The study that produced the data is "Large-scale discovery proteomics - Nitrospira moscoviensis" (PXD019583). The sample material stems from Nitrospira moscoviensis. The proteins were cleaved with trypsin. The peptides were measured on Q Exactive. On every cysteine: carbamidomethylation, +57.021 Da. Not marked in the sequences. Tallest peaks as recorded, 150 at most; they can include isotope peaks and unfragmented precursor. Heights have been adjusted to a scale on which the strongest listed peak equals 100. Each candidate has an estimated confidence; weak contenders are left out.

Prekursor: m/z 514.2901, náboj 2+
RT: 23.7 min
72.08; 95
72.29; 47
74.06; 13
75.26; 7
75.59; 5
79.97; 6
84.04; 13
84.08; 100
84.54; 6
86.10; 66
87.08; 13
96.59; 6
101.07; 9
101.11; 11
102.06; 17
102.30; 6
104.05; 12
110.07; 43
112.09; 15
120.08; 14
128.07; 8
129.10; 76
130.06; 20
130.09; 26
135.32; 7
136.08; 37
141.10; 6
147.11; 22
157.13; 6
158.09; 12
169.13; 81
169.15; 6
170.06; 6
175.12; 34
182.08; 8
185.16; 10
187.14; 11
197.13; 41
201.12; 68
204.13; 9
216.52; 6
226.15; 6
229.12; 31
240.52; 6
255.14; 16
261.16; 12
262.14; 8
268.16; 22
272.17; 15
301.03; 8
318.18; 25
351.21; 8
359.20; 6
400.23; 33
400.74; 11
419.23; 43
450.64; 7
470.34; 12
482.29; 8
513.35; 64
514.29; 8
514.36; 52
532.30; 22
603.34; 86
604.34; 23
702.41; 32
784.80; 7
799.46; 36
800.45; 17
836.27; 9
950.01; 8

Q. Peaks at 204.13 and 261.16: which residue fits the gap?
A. Observed difference: 57.03. Matching residue: glycine (G). Residue mass: 57.02.

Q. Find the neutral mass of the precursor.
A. That works out to 1026.566 Da: (m/z − 1.00728) × 2.

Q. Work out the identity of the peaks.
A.
y1 +K: 147.11
y2 +G: 204.13
y3 +G: 261.16
y4 +G: 318.18
y5 +T: 419.23
y6 +I: 532.30
y7 +A: 603.34
y8 +V: 702.41
y9 +P: 799.46
y9^2+: 400.23
b2 +VE: 229.12
y1-18: 129.10
y1-17: 130.09
a2: 201.12
parent^2+: 514.29
internal-PV-28: 169.13
internal-PV: 197.13
internal-PVA: 268.16
internal-PVAIT: 482.29
immonium V: 72.08
immonium T: 74.06
immonium E-18: 84.04
immonium K-17: 84.08
immonium L/I: 86.10
immonium K: 101.11
immonium E: 102.06
y9^2+ isotope: 400.74
y7 isotope: 604.34

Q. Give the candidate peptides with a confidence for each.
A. VEPVAITGGGK
Confidence in the match: 99%

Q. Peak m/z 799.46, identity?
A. mz=799.46; ion=y9; description=the last 9 residues (PVAITGGGK), charge 1+

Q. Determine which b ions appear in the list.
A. b2.

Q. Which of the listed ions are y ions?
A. y1, y2, y3, y4, y5, y6, y7, y8 and y9.